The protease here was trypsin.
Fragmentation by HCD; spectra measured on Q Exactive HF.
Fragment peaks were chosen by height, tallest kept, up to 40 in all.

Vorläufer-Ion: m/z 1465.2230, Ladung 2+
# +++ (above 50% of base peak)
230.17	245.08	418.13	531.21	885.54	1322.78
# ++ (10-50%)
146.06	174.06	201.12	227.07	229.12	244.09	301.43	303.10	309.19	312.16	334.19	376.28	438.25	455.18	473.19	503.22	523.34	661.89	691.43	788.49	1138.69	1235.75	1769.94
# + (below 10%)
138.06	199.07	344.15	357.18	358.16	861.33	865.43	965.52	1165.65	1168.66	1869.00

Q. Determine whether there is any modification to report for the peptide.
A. Yes. To report: acetylation on the N-terminus and a TMT 6/10/11-plex tag on K25.

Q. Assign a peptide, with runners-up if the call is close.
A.
* [+42.0106]-MEDIDQSSLVSSSADSPPRPPPAFK[+229.1629]	0.99

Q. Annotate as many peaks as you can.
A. 376.28 [y1], 523.34 [y2], 691.43 [y4], 788.49 [y5], 885.54 [y6], 1138.69 [y8], 1235.75 [y9], 1322.78 [y10], 1769.94 [y15], 1869.00 [y16], 174.06 [b1], 303.10 [b2], 418.13 [b3], 531.21 [b4], 861.33 [b7], 146.06 [a1], 503.22 [a4], 201.12 [internal SL], 227.07 [internal ED-H2O], 229.12 [internal DI], 244.09 [internal DQ], 245.08 [internal ED], 344.15 [internal DID], 357.18 [internal IDQ], 358.16 [internal EDI], 438.25 [internal SPPR], 473.19 [internal EDID], 230.17 [whole tag]

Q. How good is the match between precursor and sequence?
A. From the calculated m/z, 1465.2262, an error of -2.2 ppm follows.

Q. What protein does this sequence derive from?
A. Reticulon-4 (Rtn4, Q99P72), residues 1 to 25.

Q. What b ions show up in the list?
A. b1, b2, b3, b4 and b7.

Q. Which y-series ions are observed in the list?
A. y1, y2, y4, y5, y6, y8, y9, y10, y15 and y16.